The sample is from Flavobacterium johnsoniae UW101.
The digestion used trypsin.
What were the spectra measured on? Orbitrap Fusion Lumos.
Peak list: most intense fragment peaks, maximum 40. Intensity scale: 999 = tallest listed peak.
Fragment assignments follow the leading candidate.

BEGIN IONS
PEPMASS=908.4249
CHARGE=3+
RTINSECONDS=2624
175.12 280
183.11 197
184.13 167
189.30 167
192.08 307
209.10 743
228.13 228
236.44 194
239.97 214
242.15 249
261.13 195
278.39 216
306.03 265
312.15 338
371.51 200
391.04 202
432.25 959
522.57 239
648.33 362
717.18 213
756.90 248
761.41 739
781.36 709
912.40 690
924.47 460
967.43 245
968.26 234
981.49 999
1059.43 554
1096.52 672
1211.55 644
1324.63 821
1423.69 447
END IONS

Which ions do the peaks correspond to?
[(175.12, "y1 +R"), (432.25, "y4 +SLG"), (648.33, "y6 +TD"), (761.41, "y7 +L"), (924.47, "y8 +Y"), (981.49, "y9 +G"), (1096.52, "y10 +D"), (1211.55, "y11 +D"), (1324.63, "y12 +L"), (1423.69, "y13 +V"), (209.10, "b2 +AH"), (781.36, "b7"), (912.40, "b8 +M"), (1059.43, "b9 +M(+15.99)"), (228.13, "internal QV"), (242.15, "internal LQ"), (261.13, "internal M(+15.99)L"), (312.15, "internal PDV")]

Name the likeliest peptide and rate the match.
AHPDVFNMM(+15.99)LQVLDDGYLTDSLGR [good]